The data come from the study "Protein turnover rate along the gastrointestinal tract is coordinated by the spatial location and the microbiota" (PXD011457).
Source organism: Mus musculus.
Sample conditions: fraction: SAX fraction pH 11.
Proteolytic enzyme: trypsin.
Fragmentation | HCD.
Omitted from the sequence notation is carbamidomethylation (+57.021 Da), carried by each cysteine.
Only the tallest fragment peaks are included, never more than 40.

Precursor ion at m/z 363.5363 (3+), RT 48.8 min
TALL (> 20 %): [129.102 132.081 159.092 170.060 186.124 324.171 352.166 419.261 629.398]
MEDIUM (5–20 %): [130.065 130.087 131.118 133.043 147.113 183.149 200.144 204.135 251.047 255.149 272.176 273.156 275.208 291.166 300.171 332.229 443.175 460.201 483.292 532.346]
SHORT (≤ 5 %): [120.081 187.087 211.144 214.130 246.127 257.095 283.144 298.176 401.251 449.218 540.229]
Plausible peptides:
1) WLCPLSGKK (prob. 99%)
Modifications: only the fixed ones
Elemental formula: C50H81N13O12S
Mass error: +2.0 ppm
Bonds covered: 7 of 8
Source protein: Serrate RNA effector molecule homolog (Srrt, Q99MR6)
Residues: 712-720
Species: Mus musculus
Residues whose order the peaks leave open: W1-L2
Peak labels:
mz,ion
129.102,y1-H2O
130.087,y1-NH3
133.043,C(cam) immonium
147.113,y1
159.092,W immonium
272.176,a2
273.156,internal-SGK
275.208,y2
298.176,internal-PLS
300.171,b2
332.229,y3
401.251,y4-H2O
419.261,y4
460.201,b3
483.292,internal-PLSGK
532.346,y5
629.398,y6